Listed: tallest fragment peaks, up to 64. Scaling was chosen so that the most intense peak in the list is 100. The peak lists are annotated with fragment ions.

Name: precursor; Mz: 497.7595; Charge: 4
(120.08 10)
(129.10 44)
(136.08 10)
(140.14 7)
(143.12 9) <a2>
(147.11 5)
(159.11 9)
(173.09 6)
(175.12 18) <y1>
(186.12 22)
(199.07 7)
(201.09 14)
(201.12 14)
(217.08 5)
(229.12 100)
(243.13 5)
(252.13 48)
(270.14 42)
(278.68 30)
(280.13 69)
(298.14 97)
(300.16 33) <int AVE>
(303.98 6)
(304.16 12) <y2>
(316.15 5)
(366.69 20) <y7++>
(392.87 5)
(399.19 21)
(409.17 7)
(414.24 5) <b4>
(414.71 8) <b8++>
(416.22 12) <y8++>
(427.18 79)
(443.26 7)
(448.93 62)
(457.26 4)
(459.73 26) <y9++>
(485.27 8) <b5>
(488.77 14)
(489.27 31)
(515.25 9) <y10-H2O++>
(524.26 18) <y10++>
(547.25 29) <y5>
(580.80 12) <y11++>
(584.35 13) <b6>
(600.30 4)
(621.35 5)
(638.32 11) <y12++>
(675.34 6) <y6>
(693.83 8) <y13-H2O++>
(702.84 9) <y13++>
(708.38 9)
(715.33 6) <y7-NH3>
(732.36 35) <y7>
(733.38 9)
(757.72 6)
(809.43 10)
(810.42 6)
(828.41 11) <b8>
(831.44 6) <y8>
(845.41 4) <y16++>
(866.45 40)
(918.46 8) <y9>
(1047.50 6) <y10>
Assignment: LGKDAVEDLESVGKGGEER - 90%
Mods: none
Cleavages seen: 14 of 18
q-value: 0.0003
Stretches of unproven order: L1-K3, G15-E17

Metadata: Sample origin: Homo sapiens. The proteins were cleaved with trypsin. Instrument = Q Exactive; fragmentation = HCD.